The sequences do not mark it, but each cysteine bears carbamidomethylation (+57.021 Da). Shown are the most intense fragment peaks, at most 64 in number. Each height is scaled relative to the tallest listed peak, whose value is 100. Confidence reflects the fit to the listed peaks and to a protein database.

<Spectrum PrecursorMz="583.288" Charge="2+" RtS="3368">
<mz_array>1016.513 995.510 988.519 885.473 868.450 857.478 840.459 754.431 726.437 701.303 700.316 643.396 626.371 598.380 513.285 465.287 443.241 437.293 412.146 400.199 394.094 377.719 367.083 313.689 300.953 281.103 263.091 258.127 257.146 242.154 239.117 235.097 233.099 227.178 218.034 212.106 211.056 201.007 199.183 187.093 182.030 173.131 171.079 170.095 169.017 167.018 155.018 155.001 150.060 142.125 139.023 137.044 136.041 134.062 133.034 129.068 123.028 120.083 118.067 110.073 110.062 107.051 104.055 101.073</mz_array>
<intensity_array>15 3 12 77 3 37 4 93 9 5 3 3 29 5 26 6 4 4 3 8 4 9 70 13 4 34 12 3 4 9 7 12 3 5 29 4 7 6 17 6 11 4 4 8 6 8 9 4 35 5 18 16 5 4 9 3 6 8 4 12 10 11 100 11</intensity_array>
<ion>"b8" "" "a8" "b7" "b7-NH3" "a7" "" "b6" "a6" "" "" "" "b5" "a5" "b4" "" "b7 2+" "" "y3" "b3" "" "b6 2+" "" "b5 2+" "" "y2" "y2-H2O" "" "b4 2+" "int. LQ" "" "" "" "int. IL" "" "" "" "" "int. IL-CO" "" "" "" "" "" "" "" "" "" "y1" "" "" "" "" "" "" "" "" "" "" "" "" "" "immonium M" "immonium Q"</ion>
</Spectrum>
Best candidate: RNEILQMMM
Est. probability: 0.99
Alternative assignments: none
Molecular formula: C47H84N14O14S3; Monoisotopic mass: 1164.5454 Da; Intensity explained: 62%; Cleavages seen: 6 of 8; Observed mass: 1164.561 Da; Order taken from the database: R1-E3

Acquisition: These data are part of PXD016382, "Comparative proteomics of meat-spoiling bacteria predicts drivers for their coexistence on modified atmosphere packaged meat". Sample details: material: bacterial cells; medium: meat simulation medium; time: exponential growth phase. The digesting enzyme was trypsin. Fragmentation by HCD; spectra measured on Q Exactive HF-X.